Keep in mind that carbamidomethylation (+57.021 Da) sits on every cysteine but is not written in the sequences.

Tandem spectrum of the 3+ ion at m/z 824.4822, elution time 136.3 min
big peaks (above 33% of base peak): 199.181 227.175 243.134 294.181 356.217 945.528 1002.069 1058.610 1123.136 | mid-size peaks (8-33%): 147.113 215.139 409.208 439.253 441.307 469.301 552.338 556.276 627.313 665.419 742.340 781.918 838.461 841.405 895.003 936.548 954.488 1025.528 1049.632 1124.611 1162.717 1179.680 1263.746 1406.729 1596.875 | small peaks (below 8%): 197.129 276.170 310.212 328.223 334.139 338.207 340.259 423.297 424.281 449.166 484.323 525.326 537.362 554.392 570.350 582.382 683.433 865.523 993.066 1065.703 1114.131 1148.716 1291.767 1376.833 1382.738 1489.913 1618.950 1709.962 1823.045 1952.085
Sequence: ILELLTLIRPNAVALVDAFDFK, 0.99
Formula: C117H191N27O31; Mass error: +2.0 ppm; Explained intensity: 83%; Protein's organism: Rattus norvegicus; Stretches of unproven order: P10-V13
Identified fragments: 147.113 y1; 294.181 y2; 409.208 y3; 556.276 y4; 627.313 y5; 742.340 y6; 841.405 y7; 954.488 y8; 1025.528 y9; 1406.729 y13; 781.918 y14^2; 838.461 y15^2; 895.003 y16^2; 945.528 y17^2; 1002.069 y18^2; 1058.610 y19^2; 1123.136 y20^2; 1179.680 y21^2; 227.175 b2; 356.217 b3; 469.301 b4; 582.382 b5; 683.433 b6; 1065.703 b9; 276.170 y2-H2O; 993.066 y18-H2O^2; 1114.131 y20-H2O^2; 338.207 b3-H2O; 665.419 b6-H2O; 199.181 a2; 328.223 a3; 441.307 a4; 554.392 a5; 197.129 int. LT-H2O; 215.139 int. LT; 243.134 int. LE; 334.139 int. DAF; 449.166 int. DAFD; 484.323 int. TLIR

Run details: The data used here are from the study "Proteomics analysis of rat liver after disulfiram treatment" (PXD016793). Source species: Rattus norvegicus. The study asks how long-term dietary disulfiram changes the liver proteome in relation to its anti-obesity effects. Male Sprague-Dawley rats were fed standard diet alone or supplemented with a low or high dose of disulfiram for 12 weeks (8 per group). Livers were analysed by label-free proteomics. Conditions of this sample: strain: Sprague-Dawley; material: liver; treatment: disulfiram; dose: 100 mg/kg body weight; medium: standard diet; time: 12 weeks. Protein cleavage by trypsin. Acquired on Q Exactive with HCD.